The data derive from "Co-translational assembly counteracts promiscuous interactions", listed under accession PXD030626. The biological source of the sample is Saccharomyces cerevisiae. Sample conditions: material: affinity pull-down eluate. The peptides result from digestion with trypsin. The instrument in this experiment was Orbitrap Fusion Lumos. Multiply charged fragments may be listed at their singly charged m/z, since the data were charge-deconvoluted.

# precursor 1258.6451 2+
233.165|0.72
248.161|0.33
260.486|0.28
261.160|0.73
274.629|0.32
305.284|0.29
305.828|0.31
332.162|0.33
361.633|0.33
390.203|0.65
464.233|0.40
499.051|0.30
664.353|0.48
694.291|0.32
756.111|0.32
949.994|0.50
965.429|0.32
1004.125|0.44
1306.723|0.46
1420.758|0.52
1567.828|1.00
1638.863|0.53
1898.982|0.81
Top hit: LFELDPYAFNSLTDLISLSETK
Confidence in the match: very likely
Runners-up: none found
Error: +0.9 ppm
Bonds covered: 10 of 21
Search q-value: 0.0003
Precursor neutral mass: 2515.276 Da
Order not shown by the fragments: L1-F2, L4-D5, P6-Y7, S11-I16, S17-L18, S19-E20, T21-K22
Assignments:
* 233.165 = a2
* 248.161 = y2
* 261.160 = b2
* 332.162 = int(PYA)
* 390.203 = b3
* 464.233 = y4
* 664.353 = y6
* 949.994 = y17++
* 1306.723 = y12
* 1420.758 = y13
* 1567.828 = y14
* 1638.863 = y15
* 1898.982 = y17